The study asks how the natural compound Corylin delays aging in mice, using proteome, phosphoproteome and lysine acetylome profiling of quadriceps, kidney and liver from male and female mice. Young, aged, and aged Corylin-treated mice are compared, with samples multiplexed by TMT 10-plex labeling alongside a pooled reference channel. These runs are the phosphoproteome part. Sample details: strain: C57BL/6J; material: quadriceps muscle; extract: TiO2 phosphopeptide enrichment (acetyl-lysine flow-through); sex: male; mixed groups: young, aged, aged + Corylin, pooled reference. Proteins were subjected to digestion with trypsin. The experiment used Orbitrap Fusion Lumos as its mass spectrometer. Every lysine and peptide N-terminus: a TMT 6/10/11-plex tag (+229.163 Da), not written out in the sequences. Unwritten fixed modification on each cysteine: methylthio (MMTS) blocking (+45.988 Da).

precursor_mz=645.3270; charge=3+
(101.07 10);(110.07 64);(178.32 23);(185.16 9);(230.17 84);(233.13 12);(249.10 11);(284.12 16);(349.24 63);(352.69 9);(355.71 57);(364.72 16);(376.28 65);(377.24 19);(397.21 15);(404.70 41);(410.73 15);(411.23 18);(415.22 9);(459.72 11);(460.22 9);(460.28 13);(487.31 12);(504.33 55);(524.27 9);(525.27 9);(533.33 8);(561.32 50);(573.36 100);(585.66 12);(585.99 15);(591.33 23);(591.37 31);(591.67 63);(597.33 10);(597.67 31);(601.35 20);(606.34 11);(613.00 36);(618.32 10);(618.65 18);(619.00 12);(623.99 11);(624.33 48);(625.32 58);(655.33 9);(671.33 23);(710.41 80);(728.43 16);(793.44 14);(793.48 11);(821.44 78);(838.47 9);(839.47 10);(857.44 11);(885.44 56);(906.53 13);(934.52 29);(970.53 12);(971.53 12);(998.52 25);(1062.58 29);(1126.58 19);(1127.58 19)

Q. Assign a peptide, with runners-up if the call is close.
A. FM(ox)TPYIQHS(ph)QK (near certain)

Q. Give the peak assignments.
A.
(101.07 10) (imm(Q));(110.07 64) (imm(H));(178.32 23) (unknown);(185.16 9) (unknown);(230.17 84) (cleaved tag);(233.13 12) (unknown);(249.10 11) (unknown);(284.12 16) (unknown);(349.24 63) (a1);(352.69 9) (unknown);(355.71 57) (y4-H3PO4 2+);(364.72 16) (unknown);(376.28 65) (y1);(377.24 19) (b1);(397.21 15) (unknown);(404.70 41) (y4 2+);(410.73 15) (unknown);(411.23 18) (unknown);(415.22 9) (unknown);(459.72 11) (y5-H2O 2+);(460.22 9) (y5-NH3 2+);(460.28 13) (b2-CH4SO);(487.31 12) (y2-NH3);(504.33 55) (y2);(524.27 9) (b2);(525.27 9) (y6 2+);(533.33 8) (unknown);(561.32 50) (b3-CH4SO);(573.36 100) (y3-H3PO4);(585.66 12) (unknown);(585.99 15) (unknown);(591.33 23) (unknown);(591.37 31) (unknown);(591.67 63) (unknown);(597.33 10) (a3);(597.67 31) (unknown);(601.35 20) (unknown);(606.34 11) (y8-H3PO4 2+);(613.00 36) (unknown);(618.32 10) (unknown);(618.65 18) (unknown);(619.00 12) (unknown);(623.99 11) (precursor-CH4SO 3+);(624.33 48) (unknown);(625.32 58) (b3);(655.33 9) (y8 2+);(671.33 23) (y3);(710.41 80) (y4-H3PO4);(728.43 16) (unknown);(793.44 14) (unknown);(793.48 11) (unknown);(821.44 78) (b5-CH4SO);(838.47 9) (y5-H3PO4);(839.47 10) (unknown);(857.44 11) (a5);(885.44 56) (b5);(906.53 13) (unknown);(934.52 29) (b6-CH4SO);(970.53 12) (a6);(971.53 12) (a6 isotope);(998.52 25) (b6);(1062.58 29) (b7-CH4SO);(1126.58 19) (b7);(1127.58 19) (b7 isotope)

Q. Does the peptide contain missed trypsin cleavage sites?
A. Zero missed sites.

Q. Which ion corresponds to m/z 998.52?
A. The ion b6 accounts for m/z 998.52: the first 6 residues (FMTPYI), charge 1+.